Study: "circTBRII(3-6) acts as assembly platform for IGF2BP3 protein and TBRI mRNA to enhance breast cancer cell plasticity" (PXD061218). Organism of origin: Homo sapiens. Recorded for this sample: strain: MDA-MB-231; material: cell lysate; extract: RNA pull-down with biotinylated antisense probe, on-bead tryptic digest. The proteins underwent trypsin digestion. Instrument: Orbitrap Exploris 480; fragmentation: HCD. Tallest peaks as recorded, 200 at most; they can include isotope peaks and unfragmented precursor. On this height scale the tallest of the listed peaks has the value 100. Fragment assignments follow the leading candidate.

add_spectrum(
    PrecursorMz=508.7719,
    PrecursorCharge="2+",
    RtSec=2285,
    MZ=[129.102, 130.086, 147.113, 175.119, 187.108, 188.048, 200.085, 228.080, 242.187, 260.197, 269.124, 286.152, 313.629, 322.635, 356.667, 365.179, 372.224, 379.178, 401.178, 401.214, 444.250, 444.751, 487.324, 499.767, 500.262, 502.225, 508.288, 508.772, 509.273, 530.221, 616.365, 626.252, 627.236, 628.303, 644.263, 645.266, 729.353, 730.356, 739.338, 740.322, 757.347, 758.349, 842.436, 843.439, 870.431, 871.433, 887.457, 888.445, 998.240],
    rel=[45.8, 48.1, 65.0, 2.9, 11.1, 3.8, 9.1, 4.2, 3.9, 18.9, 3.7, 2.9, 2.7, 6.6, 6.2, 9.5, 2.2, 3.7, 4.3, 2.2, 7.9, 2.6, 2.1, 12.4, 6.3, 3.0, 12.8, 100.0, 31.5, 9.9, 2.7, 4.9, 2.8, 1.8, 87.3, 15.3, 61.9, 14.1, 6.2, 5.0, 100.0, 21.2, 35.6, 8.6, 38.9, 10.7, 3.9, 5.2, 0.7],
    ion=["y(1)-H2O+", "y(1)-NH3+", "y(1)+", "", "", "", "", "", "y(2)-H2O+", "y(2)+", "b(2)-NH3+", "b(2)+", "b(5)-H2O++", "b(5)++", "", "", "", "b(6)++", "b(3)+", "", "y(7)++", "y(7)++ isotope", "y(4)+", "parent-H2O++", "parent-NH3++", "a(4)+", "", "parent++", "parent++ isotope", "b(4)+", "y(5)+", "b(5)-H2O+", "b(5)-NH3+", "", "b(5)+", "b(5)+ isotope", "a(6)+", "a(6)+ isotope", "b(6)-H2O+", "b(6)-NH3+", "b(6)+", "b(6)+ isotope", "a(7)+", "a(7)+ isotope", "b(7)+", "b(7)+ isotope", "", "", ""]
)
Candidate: ERDENLLK
Probability: 0.99
PTMs: none | Formula: C42H73N13O16 | Calculated monoisotopic mass: 1015.5298 Da | Error: -0.6 ppm | Bonds covered: 7 of 7 | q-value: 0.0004 | Source protein: Mitochondrial genome maintenance exonuclease 1 (MGME1, Q9BQP7) | Neutral mass: 1015.529 Da | Order not shown by the fragments: none